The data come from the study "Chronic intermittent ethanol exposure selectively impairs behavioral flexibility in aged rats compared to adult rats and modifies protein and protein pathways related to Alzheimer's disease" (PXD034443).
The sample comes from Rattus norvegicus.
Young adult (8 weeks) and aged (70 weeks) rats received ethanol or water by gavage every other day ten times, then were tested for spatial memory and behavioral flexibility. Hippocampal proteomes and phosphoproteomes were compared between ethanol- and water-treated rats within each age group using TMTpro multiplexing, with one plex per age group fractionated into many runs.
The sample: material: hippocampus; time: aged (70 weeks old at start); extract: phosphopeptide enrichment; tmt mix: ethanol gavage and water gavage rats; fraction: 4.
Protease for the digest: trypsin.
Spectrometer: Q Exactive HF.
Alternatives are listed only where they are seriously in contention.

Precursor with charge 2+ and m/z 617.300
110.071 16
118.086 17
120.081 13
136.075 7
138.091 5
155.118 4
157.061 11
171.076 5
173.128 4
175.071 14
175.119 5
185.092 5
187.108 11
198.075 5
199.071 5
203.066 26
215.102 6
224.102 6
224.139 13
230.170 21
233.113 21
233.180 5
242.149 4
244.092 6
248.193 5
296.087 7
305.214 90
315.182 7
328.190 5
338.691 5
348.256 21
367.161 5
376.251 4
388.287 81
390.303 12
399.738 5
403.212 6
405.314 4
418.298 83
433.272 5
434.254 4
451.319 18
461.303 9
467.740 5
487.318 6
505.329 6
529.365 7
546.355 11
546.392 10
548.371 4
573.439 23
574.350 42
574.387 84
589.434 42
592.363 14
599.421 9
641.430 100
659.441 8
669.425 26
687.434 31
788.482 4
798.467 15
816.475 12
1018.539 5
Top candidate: [TMTpro]-LSSIES[Phospho]DV
Posterior probability: 60%
Lower-ranked matches: [TMTpro]-LSS[Phospho]IESDV - 35%
The site of the modification is ambiguous.
From protein: Glutamate receptor ionotropic, NMDA 2B (Grin2b, Q00960) | Protein's organism: Rattus norvegicus
Fragment ions for the leading candidate:
110.071 16 ?
118.086 17 y1
120.081 13 ?
136.075 7 ?
138.091 5 ?
155.118 4 ?
157.061 11 ?
171.076 5 ?
173.128 4 ?
175.071 14 ?
175.119 5 ?
185.092 5 ?
187.108 11 ?
198.075 5 ?
199.071 5 ?
203.066 26 ?
215.102 6 y2-18
224.102 6 ?
224.139 13 ?
230.170 21 ?
233.113 21 y2
233.180 5 ?
242.149 4 ?
244.092 6 ?
248.193 5 ?
296.087 7 ?
305.214 90 whole tag
315.182 7 ?
328.190 5 ?
338.691 5 ?
348.256 21 ?
367.161 5 ?
376.251 4 ?
388.287 81 ?
390.303 12 a1
399.738 5 ?
403.212 6 ?
405.314 4 ?
418.298 83 b1
433.272 5 ?
434.254 4 ?
451.319 18 ?
461.303 9 ?
467.740 5 ?
487.318 6 b2-18
505.329 6 b2
529.365 7 ?
546.355 11 ?
546.392 10 ?
548.371 4 ?
573.439 23 ?
574.350 42 b3-18
574.387 84 ?
589.434 42 ?
592.363 14 b3
599.421 9 ?
641.430 100 ?
659.441 8 ?
669.425 26 ?
687.434 31 b4-18
788.482 4 ?
798.467 15 ?
816.475 12 b5-18
1018.539 5 b7-98